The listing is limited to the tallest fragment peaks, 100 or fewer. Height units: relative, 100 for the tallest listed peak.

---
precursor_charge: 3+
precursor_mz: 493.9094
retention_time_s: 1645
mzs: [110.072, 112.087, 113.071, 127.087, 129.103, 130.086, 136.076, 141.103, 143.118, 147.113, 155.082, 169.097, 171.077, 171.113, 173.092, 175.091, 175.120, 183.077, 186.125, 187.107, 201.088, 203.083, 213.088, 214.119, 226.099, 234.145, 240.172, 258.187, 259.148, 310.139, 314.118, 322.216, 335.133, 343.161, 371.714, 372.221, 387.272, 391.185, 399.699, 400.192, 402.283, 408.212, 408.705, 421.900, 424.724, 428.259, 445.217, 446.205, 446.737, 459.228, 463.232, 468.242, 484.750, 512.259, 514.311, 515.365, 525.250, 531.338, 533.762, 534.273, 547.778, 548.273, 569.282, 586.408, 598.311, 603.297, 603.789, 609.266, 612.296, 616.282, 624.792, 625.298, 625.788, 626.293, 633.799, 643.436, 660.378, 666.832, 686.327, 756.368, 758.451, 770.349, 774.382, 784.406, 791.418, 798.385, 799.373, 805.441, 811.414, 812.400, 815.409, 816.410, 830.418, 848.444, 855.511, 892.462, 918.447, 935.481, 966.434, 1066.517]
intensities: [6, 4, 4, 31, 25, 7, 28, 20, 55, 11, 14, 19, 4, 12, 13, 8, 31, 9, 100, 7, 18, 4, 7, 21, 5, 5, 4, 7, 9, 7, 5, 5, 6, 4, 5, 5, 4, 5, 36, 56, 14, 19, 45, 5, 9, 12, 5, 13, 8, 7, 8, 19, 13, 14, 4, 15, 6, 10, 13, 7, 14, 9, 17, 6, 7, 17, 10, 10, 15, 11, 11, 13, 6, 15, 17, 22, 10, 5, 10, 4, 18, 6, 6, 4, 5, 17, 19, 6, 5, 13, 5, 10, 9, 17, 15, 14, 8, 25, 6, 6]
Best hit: NVEAMSGMEGRK(+43.01)K
Confidence: 90%
Monoisotopic mass: 1478.6970 Da
Matched intensity: 28%
Backbone bonds with an ion: 9 of 12
Interpreted peaks:
y1 +K	147.113
y4 +GRK(+43.01)	531.338
y5 +E	660.378
y6 +M	791.418
y7 +G	848.444
y7(2+)	424.724
y8 +S	935.481
y8(2+)	468.242
y9 +M	1066.517
y9(2+)	533.762
y10(2+) +A	569.282
y11(2+) +E	633.799
b2 +NV	214.119
b3 +E	343.161
y1-18	129.103
y1-17	130.086
y4-17	514.311
y8-17	918.447
y9-17(2+)	525.250
y11-18(2+)	624.792
a2	186.125
immonium R-17	112.087
y11-18(2+) M+1	625.298

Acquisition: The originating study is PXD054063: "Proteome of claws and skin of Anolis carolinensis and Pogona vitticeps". Species in the dataset: Anolis carolinensis and Pogona vitticeps. Protease: trypsin. Measured on Orbitrap Exploris 480 (HCD).